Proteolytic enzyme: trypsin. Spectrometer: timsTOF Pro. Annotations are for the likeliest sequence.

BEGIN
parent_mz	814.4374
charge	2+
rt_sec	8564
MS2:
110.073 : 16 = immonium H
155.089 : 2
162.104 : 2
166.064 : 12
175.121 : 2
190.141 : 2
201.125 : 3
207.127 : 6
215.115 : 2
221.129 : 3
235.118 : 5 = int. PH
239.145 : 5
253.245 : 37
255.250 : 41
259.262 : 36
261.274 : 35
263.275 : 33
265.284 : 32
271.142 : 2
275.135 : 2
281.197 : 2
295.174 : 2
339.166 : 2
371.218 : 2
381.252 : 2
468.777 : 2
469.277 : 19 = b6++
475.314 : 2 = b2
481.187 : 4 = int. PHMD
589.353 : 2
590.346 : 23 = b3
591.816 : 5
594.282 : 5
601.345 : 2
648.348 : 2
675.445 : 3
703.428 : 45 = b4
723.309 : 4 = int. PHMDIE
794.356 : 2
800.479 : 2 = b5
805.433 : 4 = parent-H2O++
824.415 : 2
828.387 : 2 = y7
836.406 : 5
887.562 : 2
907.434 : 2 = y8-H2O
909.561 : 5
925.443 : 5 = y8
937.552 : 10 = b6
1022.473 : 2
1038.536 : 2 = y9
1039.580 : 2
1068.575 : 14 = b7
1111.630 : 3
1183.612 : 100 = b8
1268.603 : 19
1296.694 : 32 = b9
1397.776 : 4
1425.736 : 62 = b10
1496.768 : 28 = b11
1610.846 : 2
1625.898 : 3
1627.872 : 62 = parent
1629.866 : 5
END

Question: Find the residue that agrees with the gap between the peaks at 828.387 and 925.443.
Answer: Between the peaks lies a gap of 97.056, matching proline (P), for which the residue mass is 97.053.

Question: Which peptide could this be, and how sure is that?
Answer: [TMTpro]-AVDIPHMDIEAL (0.99)

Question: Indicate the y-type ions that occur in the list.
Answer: y7, y8 and y9.

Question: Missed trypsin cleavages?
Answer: The peptide contains none.

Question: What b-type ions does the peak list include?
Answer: b2, b3, b4, b5, b6, b7, b8, b9, b10 and b11.

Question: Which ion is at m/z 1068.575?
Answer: m/z 1068.575 = b7; the first 7 residues (AVDIPHM), charge 1+.